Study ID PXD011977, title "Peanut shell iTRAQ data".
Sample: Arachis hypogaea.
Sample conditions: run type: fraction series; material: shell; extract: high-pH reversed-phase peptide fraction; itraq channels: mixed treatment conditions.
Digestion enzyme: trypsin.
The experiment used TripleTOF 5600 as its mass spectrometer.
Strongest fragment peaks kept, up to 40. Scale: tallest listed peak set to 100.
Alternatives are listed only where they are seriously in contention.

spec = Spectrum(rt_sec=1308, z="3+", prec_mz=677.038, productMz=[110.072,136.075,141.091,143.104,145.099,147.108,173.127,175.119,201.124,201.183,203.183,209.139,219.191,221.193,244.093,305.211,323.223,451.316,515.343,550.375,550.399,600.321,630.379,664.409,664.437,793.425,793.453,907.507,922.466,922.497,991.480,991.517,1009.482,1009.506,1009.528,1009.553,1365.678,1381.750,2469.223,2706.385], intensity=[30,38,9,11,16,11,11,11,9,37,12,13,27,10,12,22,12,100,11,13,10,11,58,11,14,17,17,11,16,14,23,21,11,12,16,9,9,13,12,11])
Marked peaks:
451.316: y1 +K[iTRAQ8plex]
664.437: y3 +NV
907.507: y5 +NE
515.343: b2 +[iTRAQ8plex]-PL
630.379: b3 +D
793.453: b4 +Y
922.497: b5 +E
1009.506: b6 +S
1365.678: b9 +INE
1381.750: y9-H2O
991.517: b6-H2O
173.127: internal SI-CO
201.124: internal SI
244.093: internal NE
136.075: Y immonium
305.211: intact tag
Candidate sequences:
  [iTRAQ8plex]-PLDYESINENVK[iTRAQ8plex] (confidence 99%)
Mods: an iTRAQ 8-plex tag on the N-terminus and an iTRAQ 8-plex tag on K12
Share of listed intensity explained: 51%
Bonds covered: 8 of 11
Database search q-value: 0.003
Measured neutral mass: 2028.092 Da
Residues whose order the peaks leave open: P1-L2, N8-E9, N10-V11